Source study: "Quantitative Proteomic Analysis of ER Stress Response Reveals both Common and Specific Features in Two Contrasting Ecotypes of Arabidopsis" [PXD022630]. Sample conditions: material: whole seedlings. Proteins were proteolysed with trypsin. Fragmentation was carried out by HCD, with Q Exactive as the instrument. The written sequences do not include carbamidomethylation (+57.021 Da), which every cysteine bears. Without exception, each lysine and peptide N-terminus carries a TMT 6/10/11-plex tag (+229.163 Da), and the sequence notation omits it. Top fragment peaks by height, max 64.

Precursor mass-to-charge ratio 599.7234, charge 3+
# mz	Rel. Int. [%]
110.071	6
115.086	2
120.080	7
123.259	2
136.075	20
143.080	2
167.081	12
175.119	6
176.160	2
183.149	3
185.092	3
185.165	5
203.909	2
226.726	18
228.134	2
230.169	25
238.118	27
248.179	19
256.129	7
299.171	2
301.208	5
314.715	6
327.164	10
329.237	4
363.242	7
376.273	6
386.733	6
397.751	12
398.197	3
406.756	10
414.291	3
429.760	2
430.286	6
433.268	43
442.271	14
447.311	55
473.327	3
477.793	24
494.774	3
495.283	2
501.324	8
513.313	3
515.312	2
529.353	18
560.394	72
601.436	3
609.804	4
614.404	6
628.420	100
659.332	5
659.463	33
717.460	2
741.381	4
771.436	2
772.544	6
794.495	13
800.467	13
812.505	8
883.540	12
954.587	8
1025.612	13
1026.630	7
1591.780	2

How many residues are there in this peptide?
Residue count: 14.

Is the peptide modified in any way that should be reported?
Nope.

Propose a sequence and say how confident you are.
VTVVPSAAALVIKA
Probability correct: 0.99

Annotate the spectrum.
y2 447.311
y3 560.394
y4 659.463
y5 772.544
b1 329.237
b2 430.286
b3 529.353
b4 628.420
b6 812.505
b7 883.540
b9 1025.612
b6-H2O 794.495
int. AA-CO 115.086
int. AA 143.080
int. PS-H2O 167.081
int. PS 185.092
int. PSA-H2O 238.118
int. PSA 256.129
int. PSAA 327.164
int. PSAAA 398.197
cleaved tag 230.169
b9 M+1 1026.630

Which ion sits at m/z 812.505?
That peak, m/z 812.505, is b6: the first 6 residues (VTVVPS), charge 1+.

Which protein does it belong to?
Large ribosomal subunit protein uL11z (RPL12A, P50883), residues 72 to 85 (other genes whose proteins hold it: 3).

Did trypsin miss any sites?
1 (after K13).

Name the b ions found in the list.
b1, b2, b3, b4, b6, b7 and b9.